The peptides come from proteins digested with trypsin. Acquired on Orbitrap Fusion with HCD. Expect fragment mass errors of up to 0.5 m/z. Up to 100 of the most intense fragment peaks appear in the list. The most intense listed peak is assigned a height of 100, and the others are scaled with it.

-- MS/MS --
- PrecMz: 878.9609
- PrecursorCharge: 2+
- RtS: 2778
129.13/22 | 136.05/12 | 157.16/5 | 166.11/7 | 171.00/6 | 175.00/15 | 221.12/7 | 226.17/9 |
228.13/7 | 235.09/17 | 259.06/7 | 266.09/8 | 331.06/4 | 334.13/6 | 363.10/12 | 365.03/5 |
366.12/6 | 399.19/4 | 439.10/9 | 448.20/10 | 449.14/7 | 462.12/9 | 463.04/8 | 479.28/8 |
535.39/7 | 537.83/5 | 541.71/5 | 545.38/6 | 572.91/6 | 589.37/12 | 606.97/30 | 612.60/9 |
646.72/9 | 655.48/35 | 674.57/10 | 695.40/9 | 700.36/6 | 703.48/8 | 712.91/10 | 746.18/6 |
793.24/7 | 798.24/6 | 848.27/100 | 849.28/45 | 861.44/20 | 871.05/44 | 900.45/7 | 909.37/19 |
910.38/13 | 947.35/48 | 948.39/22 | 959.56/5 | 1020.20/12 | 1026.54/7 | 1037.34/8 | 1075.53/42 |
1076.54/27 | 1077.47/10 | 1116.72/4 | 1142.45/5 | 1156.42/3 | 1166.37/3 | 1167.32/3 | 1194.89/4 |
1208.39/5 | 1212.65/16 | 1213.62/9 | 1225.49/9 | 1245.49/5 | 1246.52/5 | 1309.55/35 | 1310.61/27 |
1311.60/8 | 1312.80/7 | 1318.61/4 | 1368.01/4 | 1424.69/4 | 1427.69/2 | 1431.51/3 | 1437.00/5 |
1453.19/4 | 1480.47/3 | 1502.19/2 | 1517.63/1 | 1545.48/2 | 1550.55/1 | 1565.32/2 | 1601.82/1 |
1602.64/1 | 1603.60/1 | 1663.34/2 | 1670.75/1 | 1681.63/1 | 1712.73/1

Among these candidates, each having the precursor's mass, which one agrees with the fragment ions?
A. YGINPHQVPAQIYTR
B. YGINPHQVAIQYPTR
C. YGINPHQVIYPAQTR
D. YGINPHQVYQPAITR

Selected: A, YGINPHQVPAQIYTR.

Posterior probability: 0.99
Identified fragments:
157.16  y(1)-H2O
175.00  y(1)
221.12  b(2)
259.06  y(2)-NH3
334.13  b(3)
439.10  y(3)
448.20  b(4)
545.38  b(5)
606.97  y(10)++
655.48  y(11)++
793.24  b(7)-NH3
848.27  y(7)
849.28  y(7) 13C
909.37  b(8)
910.38  b(8) 13C
947.35  y(8)
948.39  y(8) 13C
1075.53  y(9)
1076.54  y(9) 13C
1212.65  y(10)
1213.62  y(10) 13C
1309.55  y(11)
1310.61  y(11) 13C
1318.61  b(12)